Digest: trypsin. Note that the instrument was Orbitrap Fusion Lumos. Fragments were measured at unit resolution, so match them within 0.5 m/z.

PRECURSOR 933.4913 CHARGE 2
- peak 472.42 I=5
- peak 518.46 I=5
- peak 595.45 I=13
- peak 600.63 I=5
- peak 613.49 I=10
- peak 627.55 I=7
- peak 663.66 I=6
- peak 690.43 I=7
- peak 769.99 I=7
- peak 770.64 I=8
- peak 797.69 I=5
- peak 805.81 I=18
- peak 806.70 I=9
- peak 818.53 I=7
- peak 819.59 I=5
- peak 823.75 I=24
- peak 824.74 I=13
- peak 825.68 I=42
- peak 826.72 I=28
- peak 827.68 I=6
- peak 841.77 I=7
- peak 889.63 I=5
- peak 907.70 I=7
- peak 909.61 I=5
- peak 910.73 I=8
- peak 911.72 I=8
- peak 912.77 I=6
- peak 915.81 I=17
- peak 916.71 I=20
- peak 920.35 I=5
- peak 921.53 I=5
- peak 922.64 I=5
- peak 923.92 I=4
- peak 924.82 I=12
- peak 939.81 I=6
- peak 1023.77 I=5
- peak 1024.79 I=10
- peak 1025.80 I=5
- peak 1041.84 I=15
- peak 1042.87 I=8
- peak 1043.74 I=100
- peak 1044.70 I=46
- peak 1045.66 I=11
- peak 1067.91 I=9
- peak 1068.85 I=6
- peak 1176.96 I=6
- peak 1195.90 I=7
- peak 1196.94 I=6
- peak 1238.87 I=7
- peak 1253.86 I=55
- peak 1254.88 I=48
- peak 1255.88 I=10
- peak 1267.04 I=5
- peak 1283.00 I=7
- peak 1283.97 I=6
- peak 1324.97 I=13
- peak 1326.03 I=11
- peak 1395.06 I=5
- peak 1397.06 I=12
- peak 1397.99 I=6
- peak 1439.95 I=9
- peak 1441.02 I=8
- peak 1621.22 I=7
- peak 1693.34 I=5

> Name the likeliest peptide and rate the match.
{"TIIVDAPLPGAQGDSQQR": 0.99}

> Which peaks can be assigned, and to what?
* 518.46 = y4
* 595.45 = b6-H2O
* 613.49 = b6
* 627.55 = y12 2+
* 690.43 = y6
* 805.81 = b8-H2O
* 806.70 = b8-H2O 13C
* 818.53 = y7
* 823.75 = b8
* 824.74 = b8 13C
* 889.63 = y8
* 924.82 = parent-H2O 2+
* 1043.74 = y10
* 1044.70 = y10 13C
* 1176.96 = b12
* 1253.86 = y12
* 1254.88 = y12 13C
* 1324.97 = y13
* 1326.03 = y13 13C
* 1439.95 = y14
* 1441.02 = y14 13C

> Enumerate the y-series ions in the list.
y4, y6, y7, y8, y10, y12, y13 and y14.